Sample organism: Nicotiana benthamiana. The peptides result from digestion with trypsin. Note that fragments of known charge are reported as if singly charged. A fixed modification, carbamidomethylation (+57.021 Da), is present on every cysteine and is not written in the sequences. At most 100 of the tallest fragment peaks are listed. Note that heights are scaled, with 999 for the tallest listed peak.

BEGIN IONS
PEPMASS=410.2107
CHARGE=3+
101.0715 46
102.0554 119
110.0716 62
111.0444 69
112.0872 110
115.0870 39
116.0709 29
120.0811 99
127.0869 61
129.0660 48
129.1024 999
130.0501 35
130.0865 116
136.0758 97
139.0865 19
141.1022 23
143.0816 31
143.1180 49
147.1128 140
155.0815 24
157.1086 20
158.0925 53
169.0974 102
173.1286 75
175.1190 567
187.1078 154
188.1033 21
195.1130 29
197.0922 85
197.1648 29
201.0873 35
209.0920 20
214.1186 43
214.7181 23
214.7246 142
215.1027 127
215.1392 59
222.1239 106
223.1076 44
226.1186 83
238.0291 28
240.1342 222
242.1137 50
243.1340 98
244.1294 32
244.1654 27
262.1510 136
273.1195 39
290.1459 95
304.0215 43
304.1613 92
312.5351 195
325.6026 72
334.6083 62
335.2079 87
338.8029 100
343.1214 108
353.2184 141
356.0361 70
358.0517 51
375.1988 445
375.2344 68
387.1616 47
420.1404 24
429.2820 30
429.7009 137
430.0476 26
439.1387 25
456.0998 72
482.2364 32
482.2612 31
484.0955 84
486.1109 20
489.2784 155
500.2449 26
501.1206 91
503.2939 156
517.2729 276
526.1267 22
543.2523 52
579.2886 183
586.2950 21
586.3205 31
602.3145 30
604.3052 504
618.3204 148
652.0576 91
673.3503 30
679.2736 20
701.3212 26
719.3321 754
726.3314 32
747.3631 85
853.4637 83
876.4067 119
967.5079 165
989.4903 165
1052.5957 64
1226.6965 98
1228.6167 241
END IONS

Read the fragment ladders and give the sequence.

A precursor at m/z 410.2107 with charge 3+ means a neutral mass of 1227.610 Da.

y ladder as read from the C-terminus, with water plus a proton (19.018) as the base:
y1 175.1190: +156.1012 = R
y2 304.1613: +129.0423 = E
y3 375.1988: +71.0375 = A
y4 503.2939: +128.0951 = K
y5 618.3204: +115.0265 = D
y6 747.3631: +129.0427 = E
y7 876.4067: +129.0436 = E
y8 989.4903: +113.0836 = L/I
Subtract the last y ion from the whole peptide (MH+): 239.13 = an unresolved gap

b series, N-terminal end first, starting from the mass of a proton (1.007):
b ion 240.1342: +239.1269 = an unresolved gap
b ion 353.2184: +113.0842 = L/I
b ion 482.2612: +129.0428 = E
b ion 726.3314: +244.0702 = a gap that may be D + E, or M(+15.99) + P (this step gives no order)

Sequence with mass gaps: {239.1269}LEEDKAER. L is written for L/I.

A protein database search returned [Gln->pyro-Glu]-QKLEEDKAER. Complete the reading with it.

239.1269 = [Gln->pyro-Glu]-QK (calculated 239.127)
The whole peptide comes to 1227.610 Da, against 1227.610 measured.

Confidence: 0.99
Interpreted peaks: 101.0715: Imm-Q | 102.0554: Imm-E | 112.0872: Imm-R-NH3 | 157.1086: y1-H2O | 158.0925: y1-NH3 | 175.1190: y1 | 188.1033: y3++ | 222.1239: b2-H2O | 223.1076: b2-NH3 | 240.1342: b2 | 304.1613: y2 | 335.2079: b3-H2O | 353.2184: b3 | 375.1988: y3 | 429.7009: y7-H2O++ | 482.2612: b4 | 503.2939: y4 | 618.3204: y5 | 726.3314: b6 | 747.3631: y6 | 876.4067: y7 | 989.4903: y8 | 1228.6167: parent